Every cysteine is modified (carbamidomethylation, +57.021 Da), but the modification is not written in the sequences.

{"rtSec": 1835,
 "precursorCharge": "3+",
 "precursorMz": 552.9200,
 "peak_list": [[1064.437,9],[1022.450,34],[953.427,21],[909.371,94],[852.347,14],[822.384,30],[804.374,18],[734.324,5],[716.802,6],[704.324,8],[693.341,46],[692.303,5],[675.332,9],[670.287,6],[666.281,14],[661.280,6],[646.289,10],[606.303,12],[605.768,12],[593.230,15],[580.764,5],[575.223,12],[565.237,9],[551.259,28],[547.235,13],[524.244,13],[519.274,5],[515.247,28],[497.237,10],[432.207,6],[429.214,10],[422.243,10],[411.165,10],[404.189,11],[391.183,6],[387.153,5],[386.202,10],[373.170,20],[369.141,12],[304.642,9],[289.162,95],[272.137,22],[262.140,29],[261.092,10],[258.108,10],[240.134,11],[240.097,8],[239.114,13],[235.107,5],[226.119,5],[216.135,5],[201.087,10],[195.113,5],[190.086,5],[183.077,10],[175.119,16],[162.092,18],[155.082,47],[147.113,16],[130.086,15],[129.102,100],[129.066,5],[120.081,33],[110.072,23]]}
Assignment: (+42.01)-FKEGAEMESSKEDK
Reliability: very strong, 99%
Modified residues: acetylation on the N-terminus | Backbone bonds with an ion: 11 of 13 | From protein: Nucleotide exchange factor SIL1 (SIL1, Q9H173)
Fragment ions: 120.081 = immonium F; 129.102 = y1-H2O+; 130.086 = y1-NH3+; 147.113 = y1+; 162.092 = a1+; 190.086 = b1+; 240.097 = int. EGA-H2O; 258.108 = int. EGA; 262.140 = y2+; 373.170 = y3-H2O+; 386.202 = int. KEGA; 387.153 = int. EGAE; 391.183 = y3+; 429.214 = b3-H2O+; 432.207 = int. ESSK; 519.274 = y4+; 605.768 = y11++; 606.303 = y5+; 661.280 = y12-H2O++; 670.287 = y12++; 675.332 = y6-H2O+; 693.341 = y6+; 704.324 = b6+; 804.374 = y7-H2O+; 822.384 = y7+; 953.427 = y8+

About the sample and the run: The biological source of the sample is Homo sapiens. enzyme=trypsin. Dissociation method: HCD.